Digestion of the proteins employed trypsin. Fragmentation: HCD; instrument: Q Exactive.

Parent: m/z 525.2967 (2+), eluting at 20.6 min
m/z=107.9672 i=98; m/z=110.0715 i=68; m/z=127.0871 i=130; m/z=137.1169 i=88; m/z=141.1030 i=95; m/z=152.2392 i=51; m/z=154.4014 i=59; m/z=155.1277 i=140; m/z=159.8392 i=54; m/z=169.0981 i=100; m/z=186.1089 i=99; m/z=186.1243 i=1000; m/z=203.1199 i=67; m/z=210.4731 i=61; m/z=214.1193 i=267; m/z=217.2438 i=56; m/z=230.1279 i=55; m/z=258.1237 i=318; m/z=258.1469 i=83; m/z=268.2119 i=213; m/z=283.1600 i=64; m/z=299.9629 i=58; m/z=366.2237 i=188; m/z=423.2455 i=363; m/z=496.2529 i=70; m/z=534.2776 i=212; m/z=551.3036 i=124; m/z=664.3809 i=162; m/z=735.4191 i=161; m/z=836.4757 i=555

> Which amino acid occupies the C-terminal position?
The residue is lysine (K).

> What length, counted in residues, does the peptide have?
Number of residues: 11.

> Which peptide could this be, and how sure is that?
- NVTAIQGPGGK[Label:13C(6)15N(2)] (prob. 0.99)

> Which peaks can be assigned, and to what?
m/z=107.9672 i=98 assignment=?; m/z=110.0715 i=68 assignment=?; m/z=127.0871 i=130 assignment=?; m/z=137.1169 i=88 assignment=y1-H2O; m/z=141.1030 i=95 assignment=?; m/z=152.2392 i=51 assignment=?; m/z=154.4014 i=59 assignment=?; m/z=155.1277 i=140 assignment=y1; m/z=159.8392 i=54 assignment=?; m/z=169.0981 i=100 assignment=?; m/z=186.1089 i=99 assignment=?; m/z=186.1243 i=1000 assignment=a2; m/z=203.1199 i=67 assignment=?; m/z=210.4731 i=61 assignment=?; m/z=214.1193 i=267 assignment=b2; m/z=217.2438 i=56 assignment=?; m/z=230.1279 i=55 assignment=?; m/z=258.1237 i=318 assignment=?; m/z=258.1469 i=83 assignment=?; m/z=268.2119 i=213 assignment=?; m/z=283.1600 i=64 assignment=?; m/z=299.9629 i=58 assignment=?; m/z=366.2237 i=188 assignment=y4; m/z=423.2455 i=363 assignment=y5; m/z=496.2529 i=70 assignment=?; m/z=534.2776 i=212 assignment=y6-NH3; m/z=551.3036 i=124 assignment=y6; m/z=664.3809 i=162 assignment=?; m/z=735.4191 i=161 assignment=y8; m/z=836.4757 i=555 assignment=y9

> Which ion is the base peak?
The peak at m/z 186.1243 belongs to a2, i.e. the first 2 residues (NV), charge 1+, minus CO.

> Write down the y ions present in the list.
y1, y4, y5, y6, y8 and y9.